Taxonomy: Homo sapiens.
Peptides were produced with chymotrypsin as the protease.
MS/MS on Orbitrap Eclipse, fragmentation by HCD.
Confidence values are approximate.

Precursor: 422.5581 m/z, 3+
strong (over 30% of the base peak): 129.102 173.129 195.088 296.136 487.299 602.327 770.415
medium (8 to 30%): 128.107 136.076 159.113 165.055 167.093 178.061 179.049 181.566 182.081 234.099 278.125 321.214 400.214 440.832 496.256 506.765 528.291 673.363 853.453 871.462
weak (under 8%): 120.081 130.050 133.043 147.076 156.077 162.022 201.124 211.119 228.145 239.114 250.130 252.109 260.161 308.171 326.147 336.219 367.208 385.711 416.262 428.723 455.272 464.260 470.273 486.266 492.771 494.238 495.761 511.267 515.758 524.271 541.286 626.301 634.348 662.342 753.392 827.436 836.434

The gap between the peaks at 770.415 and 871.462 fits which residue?
The gap is 101.047, which matches threonine (T), residue mass 101.048.

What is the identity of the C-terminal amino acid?
Glutamine, written Q.

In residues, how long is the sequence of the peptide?
Peptide length = 12 residues.

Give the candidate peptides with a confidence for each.
SIGHTPADARIQ, firm

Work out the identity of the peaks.
130.050	y1-NH3+
147.076	y1+
167.093	int. GH-CO
173.129	a2+
195.088	int. GH
201.124	b2+
211.119	int. HT-CO
228.145	int. AR
239.114	int. HT
260.161	y2+
278.125	int. GHT-H2O
296.136	int. GHT
308.171	int. IGH
385.711	y7++
416.262	y3+
470.273	y4-NH3+
487.299	y4+
495.761	y9-H2O++
496.256	b5+
524.271	y10-H2O++
602.327	y5+
673.363	y6+
753.392	y7-NH3+
770.415	y7+
853.453	y8-H2O+
871.462	y8+

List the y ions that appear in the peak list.
y1, y2, y3, y4, y5, y6, y7 and y8.

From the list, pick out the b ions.
b2 and b5.